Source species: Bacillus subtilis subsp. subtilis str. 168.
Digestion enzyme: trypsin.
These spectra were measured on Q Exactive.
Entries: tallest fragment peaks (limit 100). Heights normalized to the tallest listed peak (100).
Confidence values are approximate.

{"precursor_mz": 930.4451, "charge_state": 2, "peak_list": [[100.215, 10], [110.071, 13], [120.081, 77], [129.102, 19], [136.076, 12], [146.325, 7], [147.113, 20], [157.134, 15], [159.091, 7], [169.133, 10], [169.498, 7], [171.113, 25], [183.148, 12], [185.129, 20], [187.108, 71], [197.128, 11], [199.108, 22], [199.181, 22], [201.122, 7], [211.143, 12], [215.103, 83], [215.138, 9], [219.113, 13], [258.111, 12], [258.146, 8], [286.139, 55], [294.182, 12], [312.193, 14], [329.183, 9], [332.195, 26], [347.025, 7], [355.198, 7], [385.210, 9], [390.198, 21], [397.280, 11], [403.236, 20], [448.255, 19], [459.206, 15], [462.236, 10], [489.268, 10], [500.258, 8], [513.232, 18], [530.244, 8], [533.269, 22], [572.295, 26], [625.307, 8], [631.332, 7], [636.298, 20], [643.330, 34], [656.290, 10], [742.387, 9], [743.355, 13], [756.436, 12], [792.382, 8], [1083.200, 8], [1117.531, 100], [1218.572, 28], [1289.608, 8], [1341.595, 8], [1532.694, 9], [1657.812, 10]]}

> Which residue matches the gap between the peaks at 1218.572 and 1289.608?
Measured gap 71.036 versus residue mass 71.037: a match to alanine (A).

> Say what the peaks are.
147.113 = y1 +K, 462.236 = y3 +WE, 533.269 = y4 +A, 792.382 = y6 +MQ, 1117.531 = y9 +PDI, 1218.572 = y10 +T, 1289.608 = y11 +A, 1532.694 = y14 +GDA, 215.103 = b2 +DV, 385.210 = b4 +LG, 743.355 = b8, 129.102 = y1-H2O, 258.146 = y2-H2O, 643.330 = y5-H2O, 636.298 = y11-H2O^2+, 187.108 = a2, 286.139 = LGD internal, 159.091 = imm(W)

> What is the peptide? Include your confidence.
DVLGDAATPDIMQAWEK, 0.99

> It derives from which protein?
Flavohemoprotein (hmp, P49852), residues 108 to 124.